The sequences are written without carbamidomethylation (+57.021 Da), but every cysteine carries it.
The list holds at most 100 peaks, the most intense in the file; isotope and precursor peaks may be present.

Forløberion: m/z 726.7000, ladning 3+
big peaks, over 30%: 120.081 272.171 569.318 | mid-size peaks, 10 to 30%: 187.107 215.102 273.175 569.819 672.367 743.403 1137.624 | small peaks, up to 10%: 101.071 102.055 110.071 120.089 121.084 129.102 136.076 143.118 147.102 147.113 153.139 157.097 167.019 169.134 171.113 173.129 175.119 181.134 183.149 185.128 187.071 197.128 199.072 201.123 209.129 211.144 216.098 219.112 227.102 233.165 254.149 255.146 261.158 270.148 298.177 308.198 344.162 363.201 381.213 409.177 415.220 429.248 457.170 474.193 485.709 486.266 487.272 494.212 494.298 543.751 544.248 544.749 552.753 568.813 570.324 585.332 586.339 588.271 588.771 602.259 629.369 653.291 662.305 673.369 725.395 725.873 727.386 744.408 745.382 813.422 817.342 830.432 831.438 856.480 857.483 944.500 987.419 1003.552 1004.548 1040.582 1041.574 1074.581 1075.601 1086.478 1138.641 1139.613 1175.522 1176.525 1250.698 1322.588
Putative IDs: {"SQSGNPVM[+15.9949]STVAFLASVVDPR": "confident"}
Modifications: oxidation on M8; Elemental formula: C93H152N26O32S; Bonds covered: 12 of 20; Order taken from the database: S1-Q2, S3-N5, P6-M8, S9-V11, V18-D19
Fragment ions: 101.07 (imm(Q)), 120.08 (imm(F)), 121.08 (imm(F) iso1), 143.12 (internal VA-CO), 169.13 (internal PV-CO), 171.11 (internal VA), 173.13 (internal TV-CO), 175.12 (y1), 185.13 (internal LA), 187.11 (internal SV), 197.13 (internal PV), 199.07 (b2-NH3), 201.12 (internal TV), 215.10 (internal VD), 216.10 (b2), 219.11 (internal AF), 233.17 (internal FL-CO), 255.15 (y2-NH3), 261.16 (internal FL), 272.17 (y2), 273.18 (y2 iso1), 344.16 (internal PVM[+15.9949]), 363.20 (y7-H2O 2+), 457.17 (b5-NH3), 474.19 (b5), 486.27 (y4), 487.27 (y4 iso1), 585.33 (y5), 586.34 (y5 iso1), 653.29 (b7-NH3), 672.37 (y6), 673.37 (y6 iso1), 743.40 (y7), 744.41 (y7 iso1), 817.34 (b8), 856.48 (y8), 857.48 (y8 iso1), 987.42 (b10-H2O), 1003.55 (y9), 1004.55 (y9 iso1), 1074.58 (y10), 1086.48 (b11-H2O), 1175.52 (b12), 1176.53 (b12 iso1), 1322.59 (b13)

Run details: Sample: Homo sapiens. Proteome characterization of organ-confined prostate tumors and adjacent non-malignant prostate tissue from formalin-fixed paraffin-embedded radical prostatectomy specimens, quantified against a Super-SILAC spike-in standard. This part holds six samples, each fractionated into six strong anion exchange fractions. Sample details: material: prostate tissue, FFPE radical prostatectomy; method: Super-SILAC spike-in standard, Q Exactive; extract: whole cell protein extract, FASP digest, SAX fractionation. The spectra were recorded with HCD fragmentation.